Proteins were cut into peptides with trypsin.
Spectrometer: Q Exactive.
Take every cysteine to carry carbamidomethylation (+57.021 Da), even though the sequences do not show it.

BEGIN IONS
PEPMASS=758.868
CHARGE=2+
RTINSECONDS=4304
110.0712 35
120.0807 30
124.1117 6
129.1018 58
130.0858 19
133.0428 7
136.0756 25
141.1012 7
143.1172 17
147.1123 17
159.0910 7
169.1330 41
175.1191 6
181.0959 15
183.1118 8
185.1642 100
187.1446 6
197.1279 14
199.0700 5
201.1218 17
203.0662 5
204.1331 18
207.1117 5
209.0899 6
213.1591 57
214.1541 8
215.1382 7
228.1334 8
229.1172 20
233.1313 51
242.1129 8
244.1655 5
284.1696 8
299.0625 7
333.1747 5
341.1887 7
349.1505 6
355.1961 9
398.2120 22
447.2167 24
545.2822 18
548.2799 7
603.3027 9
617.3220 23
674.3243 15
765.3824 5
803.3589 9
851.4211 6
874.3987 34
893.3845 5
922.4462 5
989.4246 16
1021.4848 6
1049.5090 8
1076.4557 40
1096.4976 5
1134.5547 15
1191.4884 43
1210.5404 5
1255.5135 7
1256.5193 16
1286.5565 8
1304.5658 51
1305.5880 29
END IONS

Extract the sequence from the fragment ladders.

With m/z 758.868 and charge 2+, the precursor has a neutral mass of 1515.721 Da.

y ladder, starting at 19.018 for water plus a proton, read from the C-terminus:
y1 147.1123: +128.0945 = K
y2 284.1696: +137.0573 = H
y3 341.1887: +57.0191 = G
y4 398.2120: +57.0233 = G
y5 545.2822: +147.0702 = F
y6 674.3243: +129.0421 = E
y7 803.3589: +129.0346 = E
y8 874.3987: +71.0398 = A
y9 989.4246: +115.0259 = D
y10 1076.4557: +87.0311 = S
y11 1191.4884: +115.0327 = D
y12 1304.5658: +113.0774 = L/I
Spacing between the final y ion and MH+: 212.16 = maybe L/I + V; order not shown

These singly charged ions give only part of the sequence: {212.16}LDSDAEEFGGHK. L is written for L/I.

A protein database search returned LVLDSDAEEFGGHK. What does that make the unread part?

- LV: calculated 212.152, observed 212.16
The peptide's calculated mass is 1515.721 Da.

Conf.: 99%
Interpreted peaks:
110.0712 → imm(H)
120.0807 → imm(F)
129.1018 → y1-H2O
130.0858 → y1-NH3
147.1123 → y1
185.1642 → a2
201.1218 → internal LD-CO
203.0662 → internal DS
213.1591 → b2
229.1172 → internal LD
284.1696 → y2
341.1887 → y3
398.2120 → y4
545.2822 → y5
674.3243 → y6
803.3589 → y7
874.3987 → y8
989.4246 → y9
1076.4557 → y10
1191.4884 → y11
1286.5565 → y12-H2O
1304.5658 → y12